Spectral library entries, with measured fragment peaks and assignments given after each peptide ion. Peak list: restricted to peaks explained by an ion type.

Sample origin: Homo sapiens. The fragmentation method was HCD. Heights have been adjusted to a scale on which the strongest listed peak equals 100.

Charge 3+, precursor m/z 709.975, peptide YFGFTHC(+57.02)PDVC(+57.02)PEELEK
<peaks>
110.071: 7 = immonium H
120.081: 27 = immonium F
129.102: 6 = y1-H2O
130.086: 3 = y1-NH3
133.043: 10 = immonium C(cam)
136.075: 90 = immonium Y
147.112: 9 = y1
239.113: 4 = int. TH
276.155: 6 = y2
283.144: 100 = a2
298.097: 4 = int. HC(+57.02)
311.138: 21 = b2
356.144: 7 = int. PEE
368.160: 6 = b3
372.693: 7 = y6++
389.237: 5 = y3
443.204: 7 = int. GFTH
452.707: 5 = y7++
516.171: 4 = int. C(+57.02)PEE
518.283: 5 = y4
563.224: 8 = b9++
598.268: 5 = b5-H2O
612.756: 3 = b10++
647.322: 5 = y5
688.295: 7 = y11++
744.377: 56 = y6
753.333: 3 = b6
756.826: 15 = y12++
807.352: 6 = y13++
880.880: 8 = y14++
886.388: 3 = y7-H2O
887.375: 3 = y7-NH3
900.387: 5 = y15-H2O++
904.408: 25 = y7
909.394: 98 = y15++
913.368: 6 = b7
982.927: 31 = y16++
1003.477: 8 = y8
1125.439: 9 = b9
1197.545: 3 = y10-H2O
1215.554: 32 = y10
1224.509: 8 = b10
1375.585: 13 = y11
</peaks>
Assignment confidence: 99%

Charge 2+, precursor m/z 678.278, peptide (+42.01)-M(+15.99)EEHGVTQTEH
<peaks>
190.053: 24 = b1
255.096: 6 = b2-CH4SO
259.091: 10 = int. EE
267.108: 16 = y2-H2O
285.119: 15 = y2
319.095: 7 = b2
384.139: 3 = b3-CH4SO
386.165: 16 = y3
454.713: 27 = y8++
497.199: 3 = y4-NH3
510.229: 6 = y9-H2O++
514.227: 5 = y4
519.232: 9 = y9++
527.217: 4 = b9-H2O++
557.198: 8 = a4
574.750: 7 = y10-H2O++
578.217: 7 = b5-CH4SO
583.756: 12 = y10++
585.193: 18 = b4
597.263: 4 = y5-H2O
615.270: 25 = y5
642.216: 12 = b5
646.276: 100 = p-CH4SO++
713.289: 4 = a6
714.343: 6 = y6
741.285: 21 = b6
753.346: 14 = y7-H2O
771.361: 47 = y7
824.318: 6 = b7-H2O
842.332: 6 = b7
906.397: 5 = b8-CH4SO
908.419: 28 = y8
952.384: 4 = b8-H2O
970.383: 10 = b8
1007.440: 6 = b9-CH4SO
1037.461: 5 = y9
1053.432: 8 = b9-H2O
1071.443: 7 = b9
1136.483: 19 = b10-CH4SO
1166.509: 10 = y10
1182.468: 11 = b10-H2O
1200.479: 31 = b10
</peaks>
Assignment confidence: 99%

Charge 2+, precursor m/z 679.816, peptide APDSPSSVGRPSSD
<peaks>
141.103: 15 = a2
169.098: 6 = b2
185.094: 5 = int. SP
213.089: 18 = int. PD
266.115: 4 = b3-H2O
282.111: 5 = int. PDS-H2O
284.126: 19 = b3
300.122: 17 = int. PDS
343.164: 18 = a4
353.149: 14 = b4-H2O
371.161: 37 = b4
405.164: 13 = y4
494.743: 28 = y10++
529.253: 5 = y11-H2O++
538.262: 6 = y11++
618.292: 33 = y6
635.798: 4 = y13-NH3++
644.302: 38 = y13++
670.817: 21 = p-H2O++
717.363: 11 = y7
804.390: 19 = y8
891.436: 20 = y9
954.466: 7 = b10
988.479: 100 = y10
1075.518: 27 = y11
1190.544: 33 = y12
</peaks>
Assignment confidence: 99%

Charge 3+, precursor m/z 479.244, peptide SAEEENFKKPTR
<peaks>
131.082: 91 = a2
159.076: 42 = b2
173.092: 4 = int. AE-CO
175.118: 8 = y1
201.086: 4 = int. AE
241.081: 9 = int. EE-H2O
244.094: 2 = int. EN
259.092: 3 = int. EE
276.169: 2 = y2
288.117: 3 = b3
373.219: 44 = y3
445.763: 10 = y7++
450.234: 3 = y11+++
473.241: 7 = p-H2O+++
501.312: 18 = y4
501.775: 9 = y8-NH3++
510.285: 25 = y8++
565.802: 16 = y9-H2O++
574.806: 36 = y9++
629.410: 15 = y5
630.321: 44 = y10-H2O++
639.327: 100 = y10++
674.841: 18 = y11++
776.471: 8 = y6
890.527: 4 = y7
1019.549: 3 = y8
</peaks>
Assignment confidence: 99%

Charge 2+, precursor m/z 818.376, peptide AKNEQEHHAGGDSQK
<peaks>
101.071: 4 = immonium Q
110.071: 7 = immonium H
129.066: 3 = int. AG
129.102: 100 = y1-H2O
130.086: 7 = y1-NH3
147.113: 27 = y1
200.139: 33 = b2
216.097: 19 = int. SQ
226.082: 5 = int. NE-H2O
244.092: 5 = int. NE
257.160: 14 = y2-H2O
258.145: 18 = y2-NH3
275.171: 13 = y2
314.182: 18 = b3
362.203: 75 = y3
372.152: 12 = int. NEQ
400.182: 14 = y8++
425.213: 5 = b4-H2O
443.227: 4 = b4
477.232: 5 = y4
501.196: 6 = int. NEQE
524.213: 4 = int. EQEH
534.253: 7 = y5
571.285: 5 = b5
588.750: 4 = y11-NH3++
591.271: 60 = y6
628.770: 6 = b12-H2O++
637.778: 18 = b12++
653.271: 4 = y12-NH3++
662.308: 69 = y7
672.289: 4 = b13-H2O++
681.296: 14 = b13++
700.328: 13 = b6
709.804: 15 = y13-H2O++
718.808: 59 = y13++
736.318: 15 = b14-H2O++
736.812: 26 = b14-NH3++
745.325: 30 = b14++
773.846: 4 = y14-H2O++
781.357: 5 = y8-H2O
782.344: 6 = y8-NH3
799.366: 65 = y8
809.373: 53 = p-H2O++
809.869: 82 = p-NH3++
837.384: 36 = b7
918.420: 6 = y9-H2O
936.425: 39 = y9
946.444: 11 = a8
974.446: 35 = b8
1017.488: 4 = a9
1045.476: 27 = b9
1047.461: 5 = y10-H2O
1048.447: 4 = y10-NH3
1065.473: 25 = y10
1159.512: 4 = b11
1176.501: 15 = y11-NH3
1193.539: 15 = y11
1256.549: 6 = b12-H2O
1274.536: 38 = b12
1322.568: 13 = y12
1344.578: 5 = b13-NH3
1419.588: 5 = y13-NH3
1436.610: 7 = y13
1489.635: 4 = b14
</peaks>
Assignment confidence: 99%